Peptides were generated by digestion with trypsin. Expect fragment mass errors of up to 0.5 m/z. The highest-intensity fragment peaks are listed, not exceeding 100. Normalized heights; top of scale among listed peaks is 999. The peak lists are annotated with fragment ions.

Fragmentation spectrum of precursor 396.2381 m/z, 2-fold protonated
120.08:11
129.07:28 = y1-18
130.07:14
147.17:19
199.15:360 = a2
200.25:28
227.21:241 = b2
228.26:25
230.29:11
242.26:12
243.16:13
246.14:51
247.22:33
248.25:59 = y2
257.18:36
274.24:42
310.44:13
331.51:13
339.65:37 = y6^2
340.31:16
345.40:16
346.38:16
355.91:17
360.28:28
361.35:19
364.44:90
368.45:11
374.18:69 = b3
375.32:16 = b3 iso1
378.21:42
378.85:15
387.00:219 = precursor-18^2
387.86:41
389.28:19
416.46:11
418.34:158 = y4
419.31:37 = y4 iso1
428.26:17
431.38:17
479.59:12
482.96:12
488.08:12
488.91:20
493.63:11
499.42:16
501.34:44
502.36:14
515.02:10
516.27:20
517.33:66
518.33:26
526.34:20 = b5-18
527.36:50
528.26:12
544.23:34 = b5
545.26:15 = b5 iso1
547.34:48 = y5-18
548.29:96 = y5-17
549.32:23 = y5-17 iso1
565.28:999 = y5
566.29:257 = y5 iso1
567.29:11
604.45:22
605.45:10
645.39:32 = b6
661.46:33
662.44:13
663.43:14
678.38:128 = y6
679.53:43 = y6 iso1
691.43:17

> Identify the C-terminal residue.
Lysine [K].

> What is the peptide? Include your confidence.
LLM[+15.9949]GITK - 99%